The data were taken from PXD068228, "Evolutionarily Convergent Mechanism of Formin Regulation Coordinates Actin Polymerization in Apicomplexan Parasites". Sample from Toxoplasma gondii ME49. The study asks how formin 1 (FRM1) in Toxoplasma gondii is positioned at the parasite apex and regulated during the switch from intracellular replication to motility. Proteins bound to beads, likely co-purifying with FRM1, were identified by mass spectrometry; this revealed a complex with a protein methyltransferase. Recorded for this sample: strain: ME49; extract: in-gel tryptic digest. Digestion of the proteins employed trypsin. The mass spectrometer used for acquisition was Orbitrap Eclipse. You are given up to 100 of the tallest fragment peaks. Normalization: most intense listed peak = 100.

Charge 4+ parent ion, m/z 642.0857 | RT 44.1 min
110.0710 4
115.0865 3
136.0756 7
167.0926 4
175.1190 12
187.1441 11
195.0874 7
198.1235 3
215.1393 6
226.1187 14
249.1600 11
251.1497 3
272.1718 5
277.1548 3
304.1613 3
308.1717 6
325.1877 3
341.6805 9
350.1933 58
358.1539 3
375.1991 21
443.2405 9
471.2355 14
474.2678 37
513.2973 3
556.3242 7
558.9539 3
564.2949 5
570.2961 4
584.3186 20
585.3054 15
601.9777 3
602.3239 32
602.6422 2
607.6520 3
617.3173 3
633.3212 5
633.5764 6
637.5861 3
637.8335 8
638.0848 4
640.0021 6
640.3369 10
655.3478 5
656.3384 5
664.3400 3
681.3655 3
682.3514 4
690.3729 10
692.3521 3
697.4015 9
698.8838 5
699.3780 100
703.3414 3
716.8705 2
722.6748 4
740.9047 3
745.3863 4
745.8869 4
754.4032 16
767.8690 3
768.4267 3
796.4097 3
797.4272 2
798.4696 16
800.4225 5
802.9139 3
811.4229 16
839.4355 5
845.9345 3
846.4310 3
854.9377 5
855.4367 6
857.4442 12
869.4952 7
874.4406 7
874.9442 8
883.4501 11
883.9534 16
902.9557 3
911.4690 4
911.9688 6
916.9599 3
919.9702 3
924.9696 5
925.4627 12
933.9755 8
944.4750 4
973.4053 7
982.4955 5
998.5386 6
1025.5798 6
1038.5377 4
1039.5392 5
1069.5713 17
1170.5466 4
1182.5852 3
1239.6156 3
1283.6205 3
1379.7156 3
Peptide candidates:
#1 LYGHLLATRPEQQNSGTPQVAER [99%]
Elemental formula: C110H177N35O36
Precursor error: +1.6 ppm
Explained intensity: 76%
Bonds covered: 17 of 22
Taxon: Toxoplasma gondii
Observed mass: 2564.314 Da
Order not fixed by the main ion series: L1-Y2, G3-H4, A7-T8, P10-Q12
Identified fragments:
ion	m/z
imm H	110.0710
imm Y	136.0756
int. GH-CO	167.0926
y1	175.1190
int. GH	195.0874
int. PQ-CO	198.1235
int. PQ	226.1187
a2	249.1600
int. HL	251.1497
b2	277.1548
y2	304.1613
int. GHL	308.1717
int. PQV	325.1877
y6-NH3^2	341.6805
y6^2	350.1933
y3	375.1991
a4	443.2405
b4	471.2355
y4	474.2678
b9^2	513.2973
a5	556.3242
b15^3	570.2961
b5	584.3186
y5-NH3	585.3054
y5	602.3239
prec-H2O^4	637.5861
prec-NH3^4	637.8335
prec-NH3^4+i	638.0848
y6-H2O	681.3655
y6-NH3	682.3514
b12^2	690.3729
b6	697.4015
y6	699.3780
b13-H2O^2	745.3863
b13-NH3^2	745.8869
b13^2	754.4032
y7	800.4225
b14-NH3^2	802.9139
b14^2	811.4229
y8-H2O	839.4355
b15-H2O^2	845.9345
b15-NH3^2	846.4310
b15^2	854.9377
b15^2+i	855.4367
y8	857.4442
b8	869.4952
b16-H2O^2	874.4406
b16-NH3^2	874.9442
b16^2	883.4501
b16^2+i	883.9534
b17-H2O^2	924.9696
b17-NH3^2	925.4627
b17^2	933.9755
y9	944.4750
b18^2	982.4955
b9	1025.5798
y19-NH3^2	1039.5392